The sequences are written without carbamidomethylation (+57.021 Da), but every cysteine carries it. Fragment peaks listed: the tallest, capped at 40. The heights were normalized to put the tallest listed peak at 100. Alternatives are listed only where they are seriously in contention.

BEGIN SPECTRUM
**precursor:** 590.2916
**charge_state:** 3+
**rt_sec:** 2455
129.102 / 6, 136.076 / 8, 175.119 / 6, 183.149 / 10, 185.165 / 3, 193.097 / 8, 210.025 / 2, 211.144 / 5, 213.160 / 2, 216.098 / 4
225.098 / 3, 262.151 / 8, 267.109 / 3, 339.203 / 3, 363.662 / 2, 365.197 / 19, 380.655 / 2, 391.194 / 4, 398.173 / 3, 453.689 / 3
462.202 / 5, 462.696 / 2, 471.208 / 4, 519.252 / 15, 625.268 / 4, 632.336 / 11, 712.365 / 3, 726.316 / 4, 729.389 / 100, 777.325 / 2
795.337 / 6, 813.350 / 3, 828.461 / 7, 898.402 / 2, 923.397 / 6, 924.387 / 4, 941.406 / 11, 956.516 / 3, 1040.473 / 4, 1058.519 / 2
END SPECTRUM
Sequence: SR(+0.98)HENTSQVPLQESR
Posterior probability: 0.70
Alternative assignments: SRHEN(+0.98)TSQVPLQESR - 0.20
Localization is not certain.
Source protein: Filaggrin (FLG, P20930)
Taxon: Homo sapiens
Annotated peaks, taking the likeliest candidate: 729.389 -> y6, 365.197 -> y6²⁺, 519.252 -> y4, 632.336 -> y5, 941.406 -> b8, 183.149 -> int(PL-CO), 262.151 -> y2, 828.461 -> y7, 923.397 -> b8-H2O, 795.337 -> b7-H2O, 175.119 -> y1, 462.202 -> b8-H2O²⁺, 211.144 -> int(PL), 924.387 -> b8-NH3, 726.316 -> b6, 625.268 -> b5, 216.098 -> int(NT), 471.208 -> b8²⁺, 1040.473 -> b9, 391.194 -> y3, 398.173 -> b7-H2O²⁺, 339.203 -> int(PLQ), 712.365 -> y6-NH3, 813.350 -> b7, 956.516 -> y8, 267.109 -> int(HE), 462.696 -> b8-NH3²⁺, 363.662 -> b6²⁺

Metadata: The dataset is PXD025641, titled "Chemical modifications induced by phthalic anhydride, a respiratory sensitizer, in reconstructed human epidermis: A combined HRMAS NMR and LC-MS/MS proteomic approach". Sampled organism(s): Homo sapiens. The sample: material: reconstructed human epidermis; treatment: phthalic anhydride (13C). The enzyme used for digestion was trypsin. Measurements were performed with Q Exactive HF as the instrument.